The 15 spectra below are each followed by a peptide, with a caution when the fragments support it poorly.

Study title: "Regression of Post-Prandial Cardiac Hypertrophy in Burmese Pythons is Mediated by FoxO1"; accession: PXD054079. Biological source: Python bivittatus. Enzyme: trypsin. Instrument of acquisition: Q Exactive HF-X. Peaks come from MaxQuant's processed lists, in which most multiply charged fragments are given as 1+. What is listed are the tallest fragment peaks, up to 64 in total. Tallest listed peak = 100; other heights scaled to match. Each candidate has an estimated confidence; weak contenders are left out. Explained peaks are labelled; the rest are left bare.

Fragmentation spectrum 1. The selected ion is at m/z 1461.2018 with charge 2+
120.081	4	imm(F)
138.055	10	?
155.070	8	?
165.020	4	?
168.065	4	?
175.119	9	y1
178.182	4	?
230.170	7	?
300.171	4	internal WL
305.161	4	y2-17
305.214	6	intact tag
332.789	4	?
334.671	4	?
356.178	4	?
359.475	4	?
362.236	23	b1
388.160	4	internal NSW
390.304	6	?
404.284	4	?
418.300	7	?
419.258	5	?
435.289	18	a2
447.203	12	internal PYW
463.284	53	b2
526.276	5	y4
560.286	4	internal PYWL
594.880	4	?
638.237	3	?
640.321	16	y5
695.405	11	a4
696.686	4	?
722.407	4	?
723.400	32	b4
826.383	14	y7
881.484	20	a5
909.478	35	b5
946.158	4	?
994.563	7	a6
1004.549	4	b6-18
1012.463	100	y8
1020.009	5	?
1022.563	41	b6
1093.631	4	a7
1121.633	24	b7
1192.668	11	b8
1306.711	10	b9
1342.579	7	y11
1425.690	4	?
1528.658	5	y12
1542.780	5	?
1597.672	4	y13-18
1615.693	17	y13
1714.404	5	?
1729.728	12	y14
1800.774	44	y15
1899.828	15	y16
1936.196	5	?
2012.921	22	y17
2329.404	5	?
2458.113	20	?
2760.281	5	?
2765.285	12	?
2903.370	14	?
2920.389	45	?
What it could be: {"[+304.2071]-GTPYWLVANSWNTDWGENGFFR": "99%"}
PTMs: a TMTpro tag on the N-terminus
Elemental formula: C131[13C]7H186N32[15N]2O37
Precursor error: -0.1 ppm
Bond coverage: 15 of 21

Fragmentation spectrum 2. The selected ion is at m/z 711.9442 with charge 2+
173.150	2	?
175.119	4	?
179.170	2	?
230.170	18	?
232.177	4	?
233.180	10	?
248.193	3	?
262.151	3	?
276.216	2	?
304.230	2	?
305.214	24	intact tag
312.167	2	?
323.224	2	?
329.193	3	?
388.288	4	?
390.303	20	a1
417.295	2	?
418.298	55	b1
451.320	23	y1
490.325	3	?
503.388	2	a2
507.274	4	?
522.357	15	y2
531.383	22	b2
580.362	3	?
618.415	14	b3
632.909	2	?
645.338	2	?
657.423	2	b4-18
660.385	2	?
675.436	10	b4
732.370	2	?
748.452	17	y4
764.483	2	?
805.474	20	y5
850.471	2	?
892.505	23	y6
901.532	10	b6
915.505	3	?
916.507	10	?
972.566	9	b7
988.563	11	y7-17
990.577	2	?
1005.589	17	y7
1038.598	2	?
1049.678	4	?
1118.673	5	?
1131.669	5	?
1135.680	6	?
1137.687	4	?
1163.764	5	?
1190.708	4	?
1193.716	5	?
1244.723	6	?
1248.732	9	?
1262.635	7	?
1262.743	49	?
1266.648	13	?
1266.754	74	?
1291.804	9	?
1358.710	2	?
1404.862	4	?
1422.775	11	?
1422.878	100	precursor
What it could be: {"[+304.2071]-LLSGPEAK[+304.2071]": "99%"}
PTMs: a TMTpro tag on the N-terminus and a TMTpro tag on K8
Elemental formula: C52[13C]14H113N11[15N]4O18
Precursor error: -0.0 ppm
Bond coverage: 6 of 7

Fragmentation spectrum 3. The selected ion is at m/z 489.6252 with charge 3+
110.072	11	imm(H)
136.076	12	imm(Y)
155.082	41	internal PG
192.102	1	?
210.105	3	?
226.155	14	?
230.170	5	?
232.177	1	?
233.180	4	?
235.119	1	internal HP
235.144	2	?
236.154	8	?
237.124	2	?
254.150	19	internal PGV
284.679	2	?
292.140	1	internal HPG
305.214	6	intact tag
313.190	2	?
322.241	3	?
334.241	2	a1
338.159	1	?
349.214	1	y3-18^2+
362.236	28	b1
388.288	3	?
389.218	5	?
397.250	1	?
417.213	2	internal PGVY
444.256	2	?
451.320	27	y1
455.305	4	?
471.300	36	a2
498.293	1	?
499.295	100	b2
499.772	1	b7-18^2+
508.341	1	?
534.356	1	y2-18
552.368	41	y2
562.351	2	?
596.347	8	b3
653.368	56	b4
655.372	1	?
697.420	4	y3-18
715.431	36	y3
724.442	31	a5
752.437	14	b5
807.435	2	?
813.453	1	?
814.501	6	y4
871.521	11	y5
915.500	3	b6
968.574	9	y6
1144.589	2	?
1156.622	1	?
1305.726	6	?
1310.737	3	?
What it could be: {"[+304.2071]-GHPGVYTK[+304.2071]": "99%"}
PTMs: a TMTpro tag on the N-terminus and a TMTpro tag on K8
Elemental formula: C55[13C]14H109N13[15N]4O17
Precursor error: -0.0 ppm
Bond coverage: 7 of 7

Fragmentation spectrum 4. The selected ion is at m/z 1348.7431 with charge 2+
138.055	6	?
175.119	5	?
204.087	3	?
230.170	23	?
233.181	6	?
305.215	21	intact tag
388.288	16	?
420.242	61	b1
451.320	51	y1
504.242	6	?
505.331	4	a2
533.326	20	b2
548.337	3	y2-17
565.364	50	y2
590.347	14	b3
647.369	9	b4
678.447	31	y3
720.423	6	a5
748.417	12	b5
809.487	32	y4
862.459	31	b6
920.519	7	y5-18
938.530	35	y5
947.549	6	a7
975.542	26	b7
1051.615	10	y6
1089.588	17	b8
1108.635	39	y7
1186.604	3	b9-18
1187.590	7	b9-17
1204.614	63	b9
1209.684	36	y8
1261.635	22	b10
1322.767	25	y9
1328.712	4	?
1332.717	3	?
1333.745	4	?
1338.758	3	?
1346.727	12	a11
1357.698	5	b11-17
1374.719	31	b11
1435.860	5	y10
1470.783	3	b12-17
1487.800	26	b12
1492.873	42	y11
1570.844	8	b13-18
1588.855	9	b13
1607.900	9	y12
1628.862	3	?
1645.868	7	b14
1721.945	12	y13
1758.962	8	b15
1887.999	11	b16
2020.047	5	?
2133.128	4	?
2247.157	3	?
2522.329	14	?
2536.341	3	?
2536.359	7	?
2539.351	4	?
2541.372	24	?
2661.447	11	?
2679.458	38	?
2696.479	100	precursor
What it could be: {"[+304.2071]-DLGGTNLNDGLLTGIEMLNK[+304.2071]": "99%"}
PTMs: a TMTpro tag on the N-terminus and a TMTpro tag on K20
Elemental formula: C104[13C]14H200N26[15N]4O38S
Precursor error: +0.2 ppm
Bond coverage: 19 of 19

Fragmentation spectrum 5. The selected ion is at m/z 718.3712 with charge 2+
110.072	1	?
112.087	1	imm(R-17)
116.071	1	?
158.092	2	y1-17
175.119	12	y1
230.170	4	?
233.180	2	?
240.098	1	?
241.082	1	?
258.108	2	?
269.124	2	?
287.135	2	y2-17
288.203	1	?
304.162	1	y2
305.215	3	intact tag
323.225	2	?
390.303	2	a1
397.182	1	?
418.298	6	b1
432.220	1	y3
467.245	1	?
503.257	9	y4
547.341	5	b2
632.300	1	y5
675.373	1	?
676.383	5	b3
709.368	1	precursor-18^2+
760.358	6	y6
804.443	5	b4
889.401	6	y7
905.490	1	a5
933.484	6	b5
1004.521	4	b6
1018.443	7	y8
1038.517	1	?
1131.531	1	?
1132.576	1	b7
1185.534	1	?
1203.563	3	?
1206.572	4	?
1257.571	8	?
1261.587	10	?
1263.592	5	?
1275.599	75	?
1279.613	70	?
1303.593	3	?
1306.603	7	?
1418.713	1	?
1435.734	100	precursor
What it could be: {"[+304.2071]-LEEQEAQER": "99%"}
PTMs: a TMTpro tag on the N-terminus
Elemental formula: C53[13C]7H99N15[15N]2O23
Precursor error: +0.2 ppm
Bond coverage: 8 of 8

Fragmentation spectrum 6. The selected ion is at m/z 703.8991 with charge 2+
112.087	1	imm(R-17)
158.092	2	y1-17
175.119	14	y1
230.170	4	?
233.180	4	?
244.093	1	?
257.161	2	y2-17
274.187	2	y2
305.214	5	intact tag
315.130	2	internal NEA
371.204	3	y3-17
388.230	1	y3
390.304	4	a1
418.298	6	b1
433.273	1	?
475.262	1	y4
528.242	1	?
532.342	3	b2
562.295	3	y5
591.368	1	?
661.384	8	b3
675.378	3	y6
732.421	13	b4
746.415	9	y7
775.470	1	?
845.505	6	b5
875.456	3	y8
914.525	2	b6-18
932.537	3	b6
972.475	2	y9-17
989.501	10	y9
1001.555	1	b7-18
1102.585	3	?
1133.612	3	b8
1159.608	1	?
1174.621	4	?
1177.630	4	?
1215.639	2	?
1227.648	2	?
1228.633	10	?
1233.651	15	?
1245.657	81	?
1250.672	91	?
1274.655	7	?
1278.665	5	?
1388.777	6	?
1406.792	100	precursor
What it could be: {"[+304.2071]-LNEALSSNVR": "99%"}
PTMs: a TMTpro tag on the N-terminus
Elemental formula: C53[13C]7H104N16[15N]2O20
Precursor error: -0.9 ppm
Bond coverage: 9 of 9

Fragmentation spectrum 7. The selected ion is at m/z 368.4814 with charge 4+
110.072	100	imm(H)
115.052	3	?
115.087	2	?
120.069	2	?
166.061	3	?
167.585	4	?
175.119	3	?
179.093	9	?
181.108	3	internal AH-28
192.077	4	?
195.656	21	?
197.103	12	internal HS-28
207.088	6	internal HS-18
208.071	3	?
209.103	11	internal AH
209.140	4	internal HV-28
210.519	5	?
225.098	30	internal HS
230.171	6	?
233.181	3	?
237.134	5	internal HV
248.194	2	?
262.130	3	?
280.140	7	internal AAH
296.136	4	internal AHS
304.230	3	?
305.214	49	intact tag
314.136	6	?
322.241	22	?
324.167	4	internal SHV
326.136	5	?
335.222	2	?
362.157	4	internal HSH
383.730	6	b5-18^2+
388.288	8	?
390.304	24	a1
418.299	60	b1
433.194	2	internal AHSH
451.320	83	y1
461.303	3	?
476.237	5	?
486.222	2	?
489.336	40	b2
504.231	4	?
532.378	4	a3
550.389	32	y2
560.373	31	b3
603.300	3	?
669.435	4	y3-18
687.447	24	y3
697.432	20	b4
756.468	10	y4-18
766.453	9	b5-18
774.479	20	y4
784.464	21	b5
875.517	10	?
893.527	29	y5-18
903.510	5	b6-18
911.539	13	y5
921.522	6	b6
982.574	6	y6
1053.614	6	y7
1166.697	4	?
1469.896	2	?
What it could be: {"[+304.2071]-IAAHSHVK[+304.2071]": "99%"}
PTMs: a TMTpro tag on the N-terminus and a TMTpro tag on K8
Elemental formula: C54[13C]14H113N15[15N]4O16
Precursor error: +0.1 ppm
Bond coverage: 7 of 7

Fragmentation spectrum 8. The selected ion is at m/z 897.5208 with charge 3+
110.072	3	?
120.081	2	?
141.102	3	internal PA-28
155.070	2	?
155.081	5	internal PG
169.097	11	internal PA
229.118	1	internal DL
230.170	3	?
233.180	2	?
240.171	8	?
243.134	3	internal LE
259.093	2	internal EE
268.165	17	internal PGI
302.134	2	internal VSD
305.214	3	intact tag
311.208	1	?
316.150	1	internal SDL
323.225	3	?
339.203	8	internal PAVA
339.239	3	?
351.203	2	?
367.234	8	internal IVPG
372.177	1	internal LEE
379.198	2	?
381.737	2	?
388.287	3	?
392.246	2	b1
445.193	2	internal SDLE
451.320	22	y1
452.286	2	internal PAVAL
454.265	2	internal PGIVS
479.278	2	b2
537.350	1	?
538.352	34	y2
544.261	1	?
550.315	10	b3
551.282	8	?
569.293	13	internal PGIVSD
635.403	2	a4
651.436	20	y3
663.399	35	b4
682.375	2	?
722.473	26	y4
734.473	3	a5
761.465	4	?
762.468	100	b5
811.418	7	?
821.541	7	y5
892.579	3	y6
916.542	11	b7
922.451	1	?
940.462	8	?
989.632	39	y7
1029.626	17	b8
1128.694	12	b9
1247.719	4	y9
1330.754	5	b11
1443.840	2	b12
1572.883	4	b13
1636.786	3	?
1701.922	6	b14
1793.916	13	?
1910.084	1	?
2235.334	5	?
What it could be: {"[+304.2071]-SSAIVPGIVSDLEEPAVALSK[+304.2071]": "99%"}
PTMs: a TMTpro tag on the N-terminus and a TMTpro tag on K21
Elemental formula: C108[13C]14H206N24[15N]4O38
Precursor error: +0.3 ppm
Bond coverage: 18 of 20

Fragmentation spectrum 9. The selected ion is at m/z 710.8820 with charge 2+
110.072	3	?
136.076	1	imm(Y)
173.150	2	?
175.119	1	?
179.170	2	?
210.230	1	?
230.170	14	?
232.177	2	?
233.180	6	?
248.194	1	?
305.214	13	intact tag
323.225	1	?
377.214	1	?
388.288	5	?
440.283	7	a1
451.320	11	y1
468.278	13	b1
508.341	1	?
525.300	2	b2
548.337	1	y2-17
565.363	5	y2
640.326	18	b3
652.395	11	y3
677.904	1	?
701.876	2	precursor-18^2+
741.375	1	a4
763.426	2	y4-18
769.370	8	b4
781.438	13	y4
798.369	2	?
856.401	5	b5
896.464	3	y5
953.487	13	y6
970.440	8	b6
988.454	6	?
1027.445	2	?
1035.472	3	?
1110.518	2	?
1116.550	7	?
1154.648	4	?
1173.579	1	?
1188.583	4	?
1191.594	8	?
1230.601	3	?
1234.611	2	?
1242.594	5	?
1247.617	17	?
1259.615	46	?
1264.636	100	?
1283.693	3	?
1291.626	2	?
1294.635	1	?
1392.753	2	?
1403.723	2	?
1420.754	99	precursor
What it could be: {"[+304.2071]-YGDESNK[+304.2071]": "99%"}
PTMs: a TMTpro tag on the N-terminus and a TMTpro tag on K7
Elemental formula: C49[13C]14H99N11[15N]4O21
Precursor error: +0.2 ppm
Bond coverage: 6 of 6

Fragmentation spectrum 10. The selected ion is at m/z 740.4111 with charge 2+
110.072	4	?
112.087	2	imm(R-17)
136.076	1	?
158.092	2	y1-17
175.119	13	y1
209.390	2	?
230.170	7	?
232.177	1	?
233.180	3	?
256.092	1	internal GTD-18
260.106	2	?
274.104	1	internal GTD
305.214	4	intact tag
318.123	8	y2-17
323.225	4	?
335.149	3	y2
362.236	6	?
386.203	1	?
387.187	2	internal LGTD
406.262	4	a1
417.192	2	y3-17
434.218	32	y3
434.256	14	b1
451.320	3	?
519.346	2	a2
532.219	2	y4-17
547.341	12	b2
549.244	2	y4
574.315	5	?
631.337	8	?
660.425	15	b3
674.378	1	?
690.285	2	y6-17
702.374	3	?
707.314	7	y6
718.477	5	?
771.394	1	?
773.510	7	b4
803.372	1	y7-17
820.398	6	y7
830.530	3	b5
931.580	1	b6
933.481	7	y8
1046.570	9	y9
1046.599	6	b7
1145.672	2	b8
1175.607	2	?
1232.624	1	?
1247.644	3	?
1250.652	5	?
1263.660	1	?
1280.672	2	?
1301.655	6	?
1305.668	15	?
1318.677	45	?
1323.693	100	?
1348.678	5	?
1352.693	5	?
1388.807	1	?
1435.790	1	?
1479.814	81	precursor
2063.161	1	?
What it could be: {"[+304.2071]-EIILGTDVC[+57.0215]R": "99%"}
PTMs: a TMTpro tag on the N-terminus and carbamidomethylation on C9
Elemental formula: C57[13C]7H111N15[15N]2O20S
Precursor error: -0.7 ppm
Bond coverage: 9 of 9

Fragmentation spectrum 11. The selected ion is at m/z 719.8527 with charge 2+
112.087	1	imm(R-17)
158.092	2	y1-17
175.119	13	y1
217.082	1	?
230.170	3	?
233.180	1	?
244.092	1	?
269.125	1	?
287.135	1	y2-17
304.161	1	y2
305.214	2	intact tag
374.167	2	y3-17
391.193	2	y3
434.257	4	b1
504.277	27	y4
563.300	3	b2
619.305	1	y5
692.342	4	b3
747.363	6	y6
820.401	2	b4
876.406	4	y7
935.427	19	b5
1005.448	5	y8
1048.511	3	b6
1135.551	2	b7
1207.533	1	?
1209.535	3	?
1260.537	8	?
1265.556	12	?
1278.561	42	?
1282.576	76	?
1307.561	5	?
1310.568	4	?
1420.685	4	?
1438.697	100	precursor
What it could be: {"[+304.2071]-EEEQDLSER": "99%"}
PTMs: a TMTpro tag on the N-terminus
Elemental formula: C52[13C]7H96N14[15N]2O25
Precursor error: +0.0 ppm
Bond coverage: 8 of 8

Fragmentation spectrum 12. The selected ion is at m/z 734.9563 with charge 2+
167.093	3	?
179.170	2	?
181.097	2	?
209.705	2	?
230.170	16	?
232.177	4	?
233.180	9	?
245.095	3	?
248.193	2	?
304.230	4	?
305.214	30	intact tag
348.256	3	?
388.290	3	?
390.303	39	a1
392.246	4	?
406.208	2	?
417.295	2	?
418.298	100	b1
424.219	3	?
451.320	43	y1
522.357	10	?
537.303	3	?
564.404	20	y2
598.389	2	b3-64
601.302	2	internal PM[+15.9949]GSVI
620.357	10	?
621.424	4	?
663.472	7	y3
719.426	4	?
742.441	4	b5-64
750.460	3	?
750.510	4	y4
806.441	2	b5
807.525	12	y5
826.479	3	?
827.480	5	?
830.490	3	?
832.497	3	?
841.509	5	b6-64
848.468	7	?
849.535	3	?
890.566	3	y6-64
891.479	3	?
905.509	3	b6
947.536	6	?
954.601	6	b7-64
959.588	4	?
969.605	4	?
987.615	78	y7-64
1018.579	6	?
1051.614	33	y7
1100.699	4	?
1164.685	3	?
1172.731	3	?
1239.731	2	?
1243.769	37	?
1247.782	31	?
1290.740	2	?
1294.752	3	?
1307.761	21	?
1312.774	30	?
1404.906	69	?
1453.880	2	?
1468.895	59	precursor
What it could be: {"[+304.2071]-IPM[+15.9949]GSVIK[+304.2071]": "80%", "[+304.2071]-LPM[+15.9949]GSVIK[+304.2071]": "15%"}

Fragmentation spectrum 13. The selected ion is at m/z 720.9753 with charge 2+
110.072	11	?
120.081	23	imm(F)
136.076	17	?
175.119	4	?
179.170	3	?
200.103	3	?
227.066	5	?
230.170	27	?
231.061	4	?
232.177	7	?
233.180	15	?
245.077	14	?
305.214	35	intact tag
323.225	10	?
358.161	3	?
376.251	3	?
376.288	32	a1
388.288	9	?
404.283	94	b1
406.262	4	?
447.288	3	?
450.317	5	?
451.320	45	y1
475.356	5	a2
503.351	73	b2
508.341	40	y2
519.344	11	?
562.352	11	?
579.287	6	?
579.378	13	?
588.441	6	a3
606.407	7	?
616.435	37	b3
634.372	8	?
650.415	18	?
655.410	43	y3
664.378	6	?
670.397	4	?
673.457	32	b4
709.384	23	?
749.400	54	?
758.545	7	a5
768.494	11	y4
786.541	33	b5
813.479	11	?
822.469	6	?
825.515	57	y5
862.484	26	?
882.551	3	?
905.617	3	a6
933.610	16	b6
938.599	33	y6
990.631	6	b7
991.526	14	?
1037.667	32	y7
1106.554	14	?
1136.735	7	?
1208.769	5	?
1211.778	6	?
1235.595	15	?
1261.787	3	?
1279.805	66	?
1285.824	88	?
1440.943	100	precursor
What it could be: {"[+304.2071]-VVIGLFGK[+304.2071]": "99%"}
PTMs: a TMTpro tag on the N-terminus and a TMTpro tag on K8
Elemental formula: C57[13C]14H119N11[15N]4O15
Precursor error: -0.0 ppm
Bond coverage: 7 of 7

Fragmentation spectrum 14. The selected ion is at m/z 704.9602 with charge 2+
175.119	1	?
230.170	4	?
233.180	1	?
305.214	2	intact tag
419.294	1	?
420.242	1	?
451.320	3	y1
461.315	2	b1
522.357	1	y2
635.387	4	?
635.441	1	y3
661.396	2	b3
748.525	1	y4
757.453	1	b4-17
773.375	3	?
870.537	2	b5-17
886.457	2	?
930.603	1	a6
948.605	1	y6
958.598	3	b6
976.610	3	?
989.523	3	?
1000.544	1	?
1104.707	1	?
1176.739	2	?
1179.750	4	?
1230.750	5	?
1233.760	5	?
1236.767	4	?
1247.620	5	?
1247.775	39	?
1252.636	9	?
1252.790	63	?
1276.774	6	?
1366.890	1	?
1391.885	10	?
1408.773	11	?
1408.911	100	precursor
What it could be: {"[+304.2071]-RAEILAK[+304.2071]": "90%"}
PTMs: a TMTpro tag on the N-terminus and a TMTpro tag on K7
Elemental formula: C51[13C]14H115N13[15N]4O16
Precursor error: -0.0 ppm
Bond coverage: 5 of 6

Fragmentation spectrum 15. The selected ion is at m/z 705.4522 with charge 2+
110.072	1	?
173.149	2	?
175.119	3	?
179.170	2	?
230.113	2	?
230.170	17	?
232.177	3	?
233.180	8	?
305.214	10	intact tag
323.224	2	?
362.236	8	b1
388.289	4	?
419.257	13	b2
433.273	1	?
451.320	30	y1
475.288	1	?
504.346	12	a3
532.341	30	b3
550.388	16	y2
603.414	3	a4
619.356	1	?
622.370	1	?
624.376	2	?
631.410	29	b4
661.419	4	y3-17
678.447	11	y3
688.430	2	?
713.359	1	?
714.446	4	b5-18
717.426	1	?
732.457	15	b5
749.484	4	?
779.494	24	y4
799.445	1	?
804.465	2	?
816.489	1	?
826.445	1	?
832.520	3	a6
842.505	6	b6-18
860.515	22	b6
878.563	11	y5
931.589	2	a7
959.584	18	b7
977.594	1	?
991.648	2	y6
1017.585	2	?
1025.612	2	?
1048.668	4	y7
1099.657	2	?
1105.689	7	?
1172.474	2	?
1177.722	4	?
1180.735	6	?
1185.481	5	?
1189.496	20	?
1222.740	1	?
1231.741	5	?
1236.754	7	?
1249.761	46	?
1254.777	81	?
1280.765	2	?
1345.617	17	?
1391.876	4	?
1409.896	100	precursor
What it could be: {"[+304.2071]-GGIVTQVK[+304.2071]": "99%"}
PTMs: a TMTpro tag on the N-terminus and a TMTpro tag on K8
Elemental formula: C51[13C]14H114N12[15N]4O17
Precursor error: -0.0 ppm
Bond coverage: 7 of 7